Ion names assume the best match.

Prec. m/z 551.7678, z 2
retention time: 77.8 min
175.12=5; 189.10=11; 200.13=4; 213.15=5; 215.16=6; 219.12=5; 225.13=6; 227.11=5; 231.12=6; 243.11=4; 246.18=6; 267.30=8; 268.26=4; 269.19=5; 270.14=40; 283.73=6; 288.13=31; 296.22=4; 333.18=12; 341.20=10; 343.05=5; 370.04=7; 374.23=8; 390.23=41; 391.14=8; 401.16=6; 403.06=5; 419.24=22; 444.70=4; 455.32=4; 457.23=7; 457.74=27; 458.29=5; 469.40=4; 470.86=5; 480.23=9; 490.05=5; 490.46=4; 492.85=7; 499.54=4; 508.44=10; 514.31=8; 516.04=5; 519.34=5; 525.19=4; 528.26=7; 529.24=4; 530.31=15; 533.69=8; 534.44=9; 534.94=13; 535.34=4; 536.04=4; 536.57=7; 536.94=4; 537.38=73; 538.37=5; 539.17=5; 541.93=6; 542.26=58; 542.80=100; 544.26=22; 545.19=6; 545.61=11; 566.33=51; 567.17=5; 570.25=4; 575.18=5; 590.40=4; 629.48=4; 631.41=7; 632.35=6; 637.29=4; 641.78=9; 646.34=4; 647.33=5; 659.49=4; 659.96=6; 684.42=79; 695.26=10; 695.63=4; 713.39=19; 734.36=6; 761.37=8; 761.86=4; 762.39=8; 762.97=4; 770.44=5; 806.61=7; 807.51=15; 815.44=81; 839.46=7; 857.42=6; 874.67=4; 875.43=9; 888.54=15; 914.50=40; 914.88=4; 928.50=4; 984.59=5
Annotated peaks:
  175.12 y(1)
  189.10 b(2)
  246.18 y(2)
  270.14 b(3)-H2O
  288.13 b(3)
  333.18 y(3)
  390.23 y(4)
  391.14 y(4) 13C
  401.16 b(4)-H2O
  419.24 b(4)
  457.74 y(8)++
  508.44 y(9)++
  519.34 y(5)-H2O
  537.38 y(5)
  538.37 y(5) 13C
  542.80 parent-H2O++
  566.33 b(5)
  567.17 b(5) 13C
  684.42 y(6)
  713.39 b(6)
  770.44 b(7)
  815.44 y(7)
  839.46 b(8)-H2O
  857.42 b(8)
  914.50 y(8)
  928.50 b(9)
Interpretation: STVMFFGSAR
Assignment confidence: 99%
Mods: none | Chemical formula: C49H75N13O14S | Precursor mass error: -6.0 ppm | Explained intensity: 57% | Species: Prymnesium parvum | Neutral mass: 1101.521 Da | Residues whose order the peaks leave open: none

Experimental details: The sample under study is from Prymnesium parvum. Sample details: strain: 12B1; material: lyophilized cell pellet; extract: tryptic peptides (urea/SDS lysate). Digest: trypsin. Tandem mass spectra were obtained on Orbitrap Fusion by means of CID fragmentation. Low-resolution MS/MS; allow 0.5 m/z on fragment masses.